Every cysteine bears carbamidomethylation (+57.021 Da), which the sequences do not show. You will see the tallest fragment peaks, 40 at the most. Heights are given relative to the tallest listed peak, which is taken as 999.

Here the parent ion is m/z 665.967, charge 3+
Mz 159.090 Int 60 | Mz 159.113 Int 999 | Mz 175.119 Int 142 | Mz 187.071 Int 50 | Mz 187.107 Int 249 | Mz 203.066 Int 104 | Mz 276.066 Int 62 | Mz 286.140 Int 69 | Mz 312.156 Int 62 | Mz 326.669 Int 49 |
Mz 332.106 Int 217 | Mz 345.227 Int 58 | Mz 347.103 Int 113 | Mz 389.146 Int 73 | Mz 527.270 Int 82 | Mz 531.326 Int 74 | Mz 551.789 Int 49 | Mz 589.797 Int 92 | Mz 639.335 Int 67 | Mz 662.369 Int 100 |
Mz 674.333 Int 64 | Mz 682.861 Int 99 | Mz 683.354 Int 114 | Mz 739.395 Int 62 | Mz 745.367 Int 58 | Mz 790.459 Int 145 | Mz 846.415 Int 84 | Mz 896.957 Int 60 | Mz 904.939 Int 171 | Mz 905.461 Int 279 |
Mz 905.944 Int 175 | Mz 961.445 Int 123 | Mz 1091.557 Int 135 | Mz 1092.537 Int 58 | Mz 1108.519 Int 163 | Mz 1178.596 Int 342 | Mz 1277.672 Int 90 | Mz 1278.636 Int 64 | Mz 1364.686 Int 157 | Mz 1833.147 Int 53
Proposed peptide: ICDAVDDVFDTAFSHQR
Confidence: high
Other possibilities: none
Modifications: only the fixed ones
Chemical formula: C85H126N24O30S
Bond coverage: 8 of 16
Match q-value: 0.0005
From protein: ATP-dependent 6-phosphofructokinase (ASPBRDRAFT_58280, A0A1L9U9F6)
Organism: Aspergillus brasiliensis
Neutral mass: 1994.879 Da
Peak assignments: 1108.519 [y9], 175.119 [y1], 961.445 [y8], 846.415 [y7], 527.270 [y4], 389.146 [b3], 674.333 [y5], 745.367 [y6]

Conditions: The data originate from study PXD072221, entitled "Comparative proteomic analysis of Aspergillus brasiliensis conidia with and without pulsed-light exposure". Organism: Aspergillus brasiliensis CBS 101740. Shotgun proteomics compared Aspergillus brasiliensis conidia exposed to a high-fluence pulsed-light treatment (xenon lamp) with untreated conidia, to assess molecular alterations such as oxidative damage. Four biological replicates per condition, label-free. Conditions of this sample: strain: CBS 101740; material: conidia; treatment: untreated control; dose: 0 J/cm2. Protein cleavage by trypsin. Spectra from Q Exactive HF.